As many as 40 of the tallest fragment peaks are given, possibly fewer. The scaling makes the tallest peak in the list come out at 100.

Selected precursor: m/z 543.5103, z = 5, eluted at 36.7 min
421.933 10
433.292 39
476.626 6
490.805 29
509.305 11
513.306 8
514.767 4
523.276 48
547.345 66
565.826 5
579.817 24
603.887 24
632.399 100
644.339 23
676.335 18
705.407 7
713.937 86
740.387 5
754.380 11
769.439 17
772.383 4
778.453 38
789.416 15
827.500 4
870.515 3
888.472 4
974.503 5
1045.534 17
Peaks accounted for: 433.292 = y7++; 490.805 = y8++; 547.345 = y9++; 603.887 = y10++; 632.399 = y11++; 421.933 = y11+++; 713.937 = y12++; 778.453 = y13++; 870.515 = y15++; 974.503 = b8+; 1045.534 = b9+; 523.276 = b9++; 579.817 = b10++; 644.339 = b11++; 754.380 = b13++; 705.407 = y12-NH3++; 769.439 = y13-H2O++; 514.767 = b9-NH3++
Candidate peptides:
  VKRFNAEEAIEYGLIDKIVRPPR (90%)
Formula: C123H201N35O34 | Calculated mass: 2712.5075 Da | Explained intensity: 87% | Bond coverage: 9 of 22 | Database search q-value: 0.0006 | Order not fixed by the main ion series: V1-E8, K17-R23

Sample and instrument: Species sampled: Arabidopsis thaliana. Sample details: material: rosette leaf, StrepTactin affinity eluate. Protease for the digest: trypsin. Recorded on Q Exactive.